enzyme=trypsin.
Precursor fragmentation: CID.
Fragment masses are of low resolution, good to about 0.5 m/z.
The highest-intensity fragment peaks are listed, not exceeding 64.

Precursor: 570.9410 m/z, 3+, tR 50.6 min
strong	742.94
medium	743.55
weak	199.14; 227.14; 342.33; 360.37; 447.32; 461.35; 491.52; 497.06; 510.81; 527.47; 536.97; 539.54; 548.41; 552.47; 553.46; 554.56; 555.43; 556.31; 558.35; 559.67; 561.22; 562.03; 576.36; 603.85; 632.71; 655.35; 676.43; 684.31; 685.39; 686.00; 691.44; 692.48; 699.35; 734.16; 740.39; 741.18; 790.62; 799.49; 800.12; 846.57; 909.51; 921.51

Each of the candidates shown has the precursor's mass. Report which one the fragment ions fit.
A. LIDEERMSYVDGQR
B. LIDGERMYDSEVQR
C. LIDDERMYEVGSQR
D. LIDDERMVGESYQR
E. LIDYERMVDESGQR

E, LIDYERMVDESGQR.

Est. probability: 99%
Fragment matches:
b2: 227.14
y4: 447.32
b8^2+: 510.81
y9^2+: 539.54
y5-H2O: 558.35
y10^2+: 603.85
y11^2+: 685.39
y6: 691.44
y6 13C: 692.48
y12^2+: 742.94
y13^2+: 799.49